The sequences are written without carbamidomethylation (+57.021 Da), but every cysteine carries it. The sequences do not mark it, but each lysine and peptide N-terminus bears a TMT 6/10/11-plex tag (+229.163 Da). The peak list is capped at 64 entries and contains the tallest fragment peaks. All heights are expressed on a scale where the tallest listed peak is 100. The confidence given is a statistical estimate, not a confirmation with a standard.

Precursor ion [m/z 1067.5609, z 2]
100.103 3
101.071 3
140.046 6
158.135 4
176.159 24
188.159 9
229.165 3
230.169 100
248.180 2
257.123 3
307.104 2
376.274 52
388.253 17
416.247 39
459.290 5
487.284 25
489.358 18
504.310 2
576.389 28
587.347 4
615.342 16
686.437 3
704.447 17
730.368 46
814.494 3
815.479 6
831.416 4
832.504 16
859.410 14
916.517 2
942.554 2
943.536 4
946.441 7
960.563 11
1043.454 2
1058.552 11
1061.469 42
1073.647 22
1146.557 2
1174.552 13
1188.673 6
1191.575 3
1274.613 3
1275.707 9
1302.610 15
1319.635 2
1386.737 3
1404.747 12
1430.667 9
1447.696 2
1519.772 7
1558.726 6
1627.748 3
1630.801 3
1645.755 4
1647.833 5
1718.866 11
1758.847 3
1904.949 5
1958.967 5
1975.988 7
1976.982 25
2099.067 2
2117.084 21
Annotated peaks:
ion	m/z
y1	376.274
y2	489.358
y3	576.389
y4	704.447
y5	832.504
y6	960.563
y7	1073.647
y8	1188.673
y9	1275.707
y10	1404.747
y11	1519.772
y12	1647.833
y13	1718.866
b1	416.247
b2	487.284
b3	615.342
b4	730.368
b5	859.410
b6	946.441
b7	1061.469
b8	1174.552
b9	1302.610
b10	1430.667
b11	1558.726
b12	1645.755
b13	1758.847
y4-H2O	686.437
y5-H2O	814.494
y5-NH3	815.479
y6-H2O	942.554
y6-NH3	943.536
y10-H2O	1386.737
y12-NH3	1630.801
b7-H2O	1043.454
b12-H2O	1627.748
a1	388.253
a2	459.290
a3	587.347
a5	831.416
a8	1146.557
a9	1274.613
precursor-H2O²⁺	1058.552
internal-QQ	257.123
Q immonium	101.071
whole tag	230.169
Possible peptides:
1. WAQDESDLQQQSLK	99%
Mods: only the fixed ones | Theoretical neutral mass: 2133.1108 Da | Explained intensity: 83% | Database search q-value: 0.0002 | Protein: Spectrin beta chain (NEMVEDRAFT_v1g165235, A7S1C0)

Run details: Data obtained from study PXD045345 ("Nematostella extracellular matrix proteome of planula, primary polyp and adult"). Sampled organism(s): Nematostella vectensis. Conditions of this sample: material: decellularized mesoglea (extracellular matrix). Digestion protease: trypsin. The experiment used Q Exactive as its mass spectrometer.